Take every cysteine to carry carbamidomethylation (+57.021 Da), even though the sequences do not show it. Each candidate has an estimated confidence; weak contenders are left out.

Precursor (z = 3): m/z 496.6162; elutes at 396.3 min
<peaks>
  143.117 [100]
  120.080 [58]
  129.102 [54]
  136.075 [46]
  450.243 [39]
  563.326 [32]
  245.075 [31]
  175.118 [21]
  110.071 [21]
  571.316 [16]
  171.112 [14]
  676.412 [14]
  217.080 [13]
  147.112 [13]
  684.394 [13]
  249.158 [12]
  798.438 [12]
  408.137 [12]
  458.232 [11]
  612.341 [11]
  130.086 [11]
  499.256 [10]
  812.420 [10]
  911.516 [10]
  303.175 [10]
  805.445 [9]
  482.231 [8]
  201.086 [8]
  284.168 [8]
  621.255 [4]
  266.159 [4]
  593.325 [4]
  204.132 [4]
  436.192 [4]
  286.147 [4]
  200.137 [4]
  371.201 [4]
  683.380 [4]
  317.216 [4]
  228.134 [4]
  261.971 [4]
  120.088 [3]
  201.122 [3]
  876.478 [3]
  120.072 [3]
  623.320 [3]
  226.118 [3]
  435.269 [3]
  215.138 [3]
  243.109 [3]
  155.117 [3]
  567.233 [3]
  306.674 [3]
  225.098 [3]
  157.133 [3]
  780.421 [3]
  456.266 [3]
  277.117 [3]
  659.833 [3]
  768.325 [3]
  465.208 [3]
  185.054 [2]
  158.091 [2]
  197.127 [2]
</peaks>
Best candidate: KQNQLAELLFQR, confident
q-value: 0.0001 | Protein match: DSBA-like thioredoxin domain-containing protein (TRIADDRAFT_61605, B3SBG0) | Location: 119-130
Interpreted peaks: 175.118 y1 | 303.175 y2 | 450.243 y3 | 563.326 y4 | 676.412 y5 | 805.445 y6 | 876.478 y7 | 371.201 b3 | 499.256 b4 | 612.341 b5 | 306.674 b5^2+ | 683.380 b6 | 812.420 b7 | 593.325 b10^2+ | 158.091 y1-NH3 | 286.147 y2-NH3 | 120.080 b2-H2O^2+ | 482.231 b4-NH3

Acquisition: In terms of species, the sample is from Trichoplax sp. H2. Experimental condition: material: whole animals. Proteolysis: trypsin. Acquisition details: instrument Q Exactive, fragmentation HCD.